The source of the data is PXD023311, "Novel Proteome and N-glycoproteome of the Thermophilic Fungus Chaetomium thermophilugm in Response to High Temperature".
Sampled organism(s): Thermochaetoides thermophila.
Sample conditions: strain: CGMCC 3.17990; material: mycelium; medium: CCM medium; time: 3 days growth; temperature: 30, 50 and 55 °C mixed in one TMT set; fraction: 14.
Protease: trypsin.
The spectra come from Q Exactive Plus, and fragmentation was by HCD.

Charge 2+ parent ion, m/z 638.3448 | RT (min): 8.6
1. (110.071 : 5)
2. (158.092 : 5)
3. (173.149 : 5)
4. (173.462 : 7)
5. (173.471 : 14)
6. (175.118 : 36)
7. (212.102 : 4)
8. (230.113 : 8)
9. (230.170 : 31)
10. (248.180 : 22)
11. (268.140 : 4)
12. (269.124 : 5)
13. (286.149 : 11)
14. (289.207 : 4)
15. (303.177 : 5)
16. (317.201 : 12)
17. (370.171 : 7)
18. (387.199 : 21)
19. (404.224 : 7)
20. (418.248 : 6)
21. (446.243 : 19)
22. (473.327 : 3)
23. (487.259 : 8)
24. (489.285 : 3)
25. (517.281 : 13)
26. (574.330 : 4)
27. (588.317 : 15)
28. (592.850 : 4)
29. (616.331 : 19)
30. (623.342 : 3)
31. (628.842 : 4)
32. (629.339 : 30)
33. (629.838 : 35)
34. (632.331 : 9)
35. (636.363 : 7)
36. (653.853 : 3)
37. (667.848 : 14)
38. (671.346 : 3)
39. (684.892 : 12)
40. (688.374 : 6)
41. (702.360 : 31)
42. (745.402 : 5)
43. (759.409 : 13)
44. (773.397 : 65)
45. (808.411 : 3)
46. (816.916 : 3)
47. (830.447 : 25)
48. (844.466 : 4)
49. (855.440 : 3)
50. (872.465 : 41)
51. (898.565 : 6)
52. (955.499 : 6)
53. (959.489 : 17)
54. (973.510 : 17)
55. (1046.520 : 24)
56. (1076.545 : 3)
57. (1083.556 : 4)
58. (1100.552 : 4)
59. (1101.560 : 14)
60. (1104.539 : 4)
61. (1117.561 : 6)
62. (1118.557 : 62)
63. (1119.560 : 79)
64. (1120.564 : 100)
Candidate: [TMT6plex]-SEAANAVTQR
Conf.: 0.99
Competing matches: -
PTMs: a TMT 6/10/11-plex tag on the N-terminus
Calculated monoisotopic mass: 1274.6782 Da
Cleavages seen: 9 of 9
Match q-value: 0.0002
Measured neutral mass: 1274.675 Da
What each peak is:
175.118 y1
303.177 y2
404.224 y3
574.330 y5
688.374 y6
759.409 y7
830.447 y8
959.489 y9
317.201 b1
446.243 b2
517.281 b3
588.317 b4
702.360 b5
773.397 b6
872.465 b7
973.510 b8
158.092 y1-NH3
286.149 y2-NH3
387.199 y3-NH3
671.346 y6-NH3
855.440 b7-NH3
955.499 b8-H2O
1083.556 b9-H2O
289.207 a1
418.248 a2
489.285 a3
745.402 a6
844.466 a7
629.339 parent-H2O 2+
629.838 parent-NH3 2+
212.102 int(TQ-H2O)
230.113 int(TQ)
230.170 intact tag